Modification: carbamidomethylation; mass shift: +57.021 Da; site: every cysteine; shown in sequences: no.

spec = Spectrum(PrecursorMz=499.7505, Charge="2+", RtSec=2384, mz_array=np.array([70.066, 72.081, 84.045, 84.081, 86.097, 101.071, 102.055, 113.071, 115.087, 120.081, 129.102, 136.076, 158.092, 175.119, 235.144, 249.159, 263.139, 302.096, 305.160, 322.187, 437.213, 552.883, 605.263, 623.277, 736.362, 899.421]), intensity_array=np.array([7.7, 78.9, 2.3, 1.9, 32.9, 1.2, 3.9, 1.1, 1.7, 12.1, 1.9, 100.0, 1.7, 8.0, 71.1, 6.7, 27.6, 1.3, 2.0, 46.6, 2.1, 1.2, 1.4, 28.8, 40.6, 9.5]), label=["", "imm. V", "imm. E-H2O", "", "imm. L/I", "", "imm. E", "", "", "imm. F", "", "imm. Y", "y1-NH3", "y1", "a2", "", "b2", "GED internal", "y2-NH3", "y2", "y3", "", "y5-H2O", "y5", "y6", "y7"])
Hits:
1) VYLGEDFR (prob. 99%)
Mods: none | Formula: C46H67N11O14 | Calculated mass: 997.4869 Da | Backbone bonds with an ion: 6 of 7 | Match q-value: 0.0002 | Protein: Lipopolysaccharide export system ATP-binding protein LptB (lptB, P0A9V3) | Observed mass: 997.486 Da | Order not shown by the fragments: G4-E5

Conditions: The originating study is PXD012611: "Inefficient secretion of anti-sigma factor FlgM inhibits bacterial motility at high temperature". Organism of origin: Escherichia coli. Sample conditions: run type: fraction series; material: cells; pool: peptides of all growth temperatures (37°C and 42°C); extract: high pH reversed-phase peptide fraction. Protease: trypsin. Source instrument: Q Exactive.